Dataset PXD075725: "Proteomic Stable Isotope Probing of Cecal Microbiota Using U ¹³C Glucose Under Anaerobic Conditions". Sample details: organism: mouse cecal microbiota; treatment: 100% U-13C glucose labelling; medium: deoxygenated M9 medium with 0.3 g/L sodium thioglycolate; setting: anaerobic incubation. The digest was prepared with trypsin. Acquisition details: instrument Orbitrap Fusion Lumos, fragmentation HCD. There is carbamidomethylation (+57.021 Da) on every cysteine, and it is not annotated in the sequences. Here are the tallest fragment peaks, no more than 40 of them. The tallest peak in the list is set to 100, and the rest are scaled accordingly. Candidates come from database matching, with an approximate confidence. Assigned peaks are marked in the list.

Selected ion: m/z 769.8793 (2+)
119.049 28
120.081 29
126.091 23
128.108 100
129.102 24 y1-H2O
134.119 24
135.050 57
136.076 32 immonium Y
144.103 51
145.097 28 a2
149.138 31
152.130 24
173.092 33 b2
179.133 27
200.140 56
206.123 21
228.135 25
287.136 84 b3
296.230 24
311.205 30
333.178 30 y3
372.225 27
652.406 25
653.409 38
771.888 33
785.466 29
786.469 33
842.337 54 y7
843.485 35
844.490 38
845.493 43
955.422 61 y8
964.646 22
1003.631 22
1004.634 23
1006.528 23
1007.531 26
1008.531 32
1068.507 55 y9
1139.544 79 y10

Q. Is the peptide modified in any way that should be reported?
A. Negative.

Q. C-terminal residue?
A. Lysine, written K.

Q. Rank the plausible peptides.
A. TANIALICYADGEK, probability 0.99

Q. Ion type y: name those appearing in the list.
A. y3, y7, y8, y9 and y10.

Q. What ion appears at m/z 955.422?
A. m/z 955.422 is identified as y8, representing the last 8 residues (ICYADGEK), charge 1+.